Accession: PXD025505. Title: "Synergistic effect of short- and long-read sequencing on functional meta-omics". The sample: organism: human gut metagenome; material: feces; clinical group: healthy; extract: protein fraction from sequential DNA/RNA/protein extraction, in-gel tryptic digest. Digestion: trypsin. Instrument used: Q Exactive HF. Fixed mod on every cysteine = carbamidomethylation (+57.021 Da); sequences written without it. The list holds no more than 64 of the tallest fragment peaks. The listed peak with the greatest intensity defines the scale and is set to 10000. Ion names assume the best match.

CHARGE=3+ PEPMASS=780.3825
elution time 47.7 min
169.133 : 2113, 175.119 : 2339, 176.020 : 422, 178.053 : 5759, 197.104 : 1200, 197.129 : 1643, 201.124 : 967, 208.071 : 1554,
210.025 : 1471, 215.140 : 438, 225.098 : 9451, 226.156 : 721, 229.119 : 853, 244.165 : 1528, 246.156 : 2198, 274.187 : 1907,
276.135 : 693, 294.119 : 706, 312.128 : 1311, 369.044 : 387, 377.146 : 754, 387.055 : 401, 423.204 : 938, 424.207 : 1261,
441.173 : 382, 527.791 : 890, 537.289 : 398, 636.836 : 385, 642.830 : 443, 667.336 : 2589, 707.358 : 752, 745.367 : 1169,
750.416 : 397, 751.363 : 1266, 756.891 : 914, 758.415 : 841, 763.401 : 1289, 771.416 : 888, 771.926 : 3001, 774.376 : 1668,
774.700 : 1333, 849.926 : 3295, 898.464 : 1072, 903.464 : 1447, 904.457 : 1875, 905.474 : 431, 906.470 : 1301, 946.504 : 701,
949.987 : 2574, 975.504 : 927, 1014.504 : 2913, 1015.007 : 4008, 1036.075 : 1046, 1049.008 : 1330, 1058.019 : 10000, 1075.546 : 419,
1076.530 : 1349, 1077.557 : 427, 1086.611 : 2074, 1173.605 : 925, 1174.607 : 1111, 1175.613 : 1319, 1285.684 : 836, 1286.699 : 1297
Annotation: 175.119 (y1); 246.156 (y2); 898.464 (y8); 527.791 (y9^2); 642.830 (y11^2); 707.358 (y12^2); 756.891 (y13^2); 849.926 (y14^2); 906.470 (y15^2); 949.987 (y16^2); 1014.504 (y17^2); 1058.019 (y18^2); 225.098 (b2); 312.128 (b3); 441.173 (b4); 1049.008 (y18-18^2); 294.119 (b3-18); 197.104 (a2); 774.376 (p-18^3); 774.700 (p-17^3); 201.124 (internal SI); 229.119 (internal VE); 1015.007 (y17^2 M+1)
Candidate peptides: {"SHSESIWVETERPISPEEAR": 0.99}
Elemental formula: C100H155N29O36 | Calculated monoisotopic mass: 2338.1190 Da | Error: +2.9 ppm | Bond coverage: 12 of 19 | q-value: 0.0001 | Measured neutral mass: 2338.126 Da | Residues whose order the peaks leave open: S1-H2, T10-E11, P13-E18